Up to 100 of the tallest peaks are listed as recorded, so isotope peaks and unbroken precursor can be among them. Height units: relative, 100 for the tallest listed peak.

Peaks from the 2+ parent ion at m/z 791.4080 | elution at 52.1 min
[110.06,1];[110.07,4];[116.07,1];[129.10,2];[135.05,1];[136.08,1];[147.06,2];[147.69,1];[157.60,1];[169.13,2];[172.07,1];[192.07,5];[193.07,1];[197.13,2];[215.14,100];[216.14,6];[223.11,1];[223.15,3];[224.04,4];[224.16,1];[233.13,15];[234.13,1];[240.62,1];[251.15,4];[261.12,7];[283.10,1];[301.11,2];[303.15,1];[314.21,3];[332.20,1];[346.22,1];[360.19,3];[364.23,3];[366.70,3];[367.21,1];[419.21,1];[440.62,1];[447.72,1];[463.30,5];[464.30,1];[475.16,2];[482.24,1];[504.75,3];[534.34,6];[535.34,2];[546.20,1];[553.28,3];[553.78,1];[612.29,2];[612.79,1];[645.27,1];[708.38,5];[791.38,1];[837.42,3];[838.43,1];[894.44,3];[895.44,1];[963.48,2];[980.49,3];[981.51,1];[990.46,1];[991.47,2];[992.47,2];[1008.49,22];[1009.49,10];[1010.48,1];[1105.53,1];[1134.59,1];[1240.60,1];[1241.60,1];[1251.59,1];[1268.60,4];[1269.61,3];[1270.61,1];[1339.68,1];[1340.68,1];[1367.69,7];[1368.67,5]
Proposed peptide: HIIVAC[Propionamide]EGNPYVPV 99%
Formula: C72H112N18O20S | Monoisotopic mass: 1580.8021 Da | Stretches of unproven order: H1-I2, P13-V14
Marked peaks:
215.14 → y2
314.21 → y3
251.15 → b2
364.23 → b3
463.30 → b4
534.34 → b5
708.38 → b6
837.42 → b7
419.21 → b7²⁺
894.44 → b8
447.72 → b8²⁺
1008.49 → b9
504.75 → b9²⁺
1105.53 → b10
553.28 → b10²⁺
1268.60 → b11
1367.69 → b12
197.13 → y2-H2O
346.22 → b3-H2O
991.47 → b9-NH3
1251.59 → b11-NH3
223.15 → a2
980.49 → a9
1339.68 → a12
172.07 → GN internal
233.13 → PY-CO internal
261.12 → PY internal
283.10 → EGN-H2O internal
301.11 → EGN internal
360.19 → PYV internal
475.16 → C[Propionamide]EGN internal
110.07 → immonium H
136.08 → immonium Y
216.14 → y2 iso1
234.13 → PY-CO internal iso1
464.30 → b4 iso1
535.34 → b5 iso1
553.78 → b10²⁺ iso1
895.44 → b8 iso1
992.47 → b9-NH3 iso1
1009.49 → b9 iso1
1269.61 → b11 iso1
1270.61 → b11 iso2
1340.68 → a12 iso1

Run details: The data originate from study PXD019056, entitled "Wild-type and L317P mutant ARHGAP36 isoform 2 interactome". The analysed material came from Mus musculus. Recorded for this sample: strain: NIH-3T3; material: fibroblast cells; treatment: retroviral transduction of ARHGAP36-LAP; time: 24 hours after transduction; medium: DMEM with 10% calf serum; extract: LAP tandem affinity purification (anti-GFP and S-protein beads), on-bead digest. The digesting enzyme was trypsin.